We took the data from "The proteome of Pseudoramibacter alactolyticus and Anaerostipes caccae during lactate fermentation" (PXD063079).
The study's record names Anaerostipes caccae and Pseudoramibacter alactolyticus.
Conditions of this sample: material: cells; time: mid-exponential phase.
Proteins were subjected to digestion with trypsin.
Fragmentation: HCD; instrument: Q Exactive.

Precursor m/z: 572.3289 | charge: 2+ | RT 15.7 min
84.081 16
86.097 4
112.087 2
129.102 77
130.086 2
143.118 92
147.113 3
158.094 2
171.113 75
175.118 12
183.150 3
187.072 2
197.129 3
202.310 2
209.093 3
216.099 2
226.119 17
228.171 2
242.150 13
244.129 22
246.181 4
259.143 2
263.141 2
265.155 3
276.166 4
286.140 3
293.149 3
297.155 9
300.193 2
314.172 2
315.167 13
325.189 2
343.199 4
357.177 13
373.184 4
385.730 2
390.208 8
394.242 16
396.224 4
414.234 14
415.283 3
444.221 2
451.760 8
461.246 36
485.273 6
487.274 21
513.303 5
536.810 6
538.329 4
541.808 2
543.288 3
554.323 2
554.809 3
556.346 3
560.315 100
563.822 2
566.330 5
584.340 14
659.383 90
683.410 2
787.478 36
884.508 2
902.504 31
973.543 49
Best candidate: AVADKVVANTR
Assignment confidence: very high
Modified residues: none
Monoisotopic mass: 1142.6408 Da
Error: +2.2 ppm
Matched intensity: 81%
Bond coverage: 10 of 10
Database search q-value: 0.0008
Order not shown by the fragments: none
Fragment ions: 175.118 y1 +R; 276.166 y2 +T; 390.208 y3 +N; 461.246 y4 +A; 560.315 y5 +V; 659.383 y6 +V; 787.478 y7 +K; 394.242 y7^2; 902.504 y8 +D; 451.760 y8^2; 973.543 y9 +A; 487.274 y9^2; 536.810 y10^2 +V; 171.113 b2 +AV; 242.150 b3 +A; 357.177 b4 +D; 485.273 b5 +K; 584.340 b6 +V; 683.410 b7 +V; 158.094 y1-NH3; 259.143 y2-NH3; 373.184 y3-NH3; 444.221 y4-NH3; 543.288 y5-NH3; 385.730 y7-NH3^2; 566.330 b6-H2O; 143.118 a2; 556.346 a6; 187.072 AD internal; 216.099 NT internal; 228.171 KV internal; 244.129 DK internal; 286.140 VAD internal; 315.167 ADK internal; 343.199 DKV internal; 414.234 VADK internal; 84.081 immonium K-NH3; 112.087 immonium R-NH3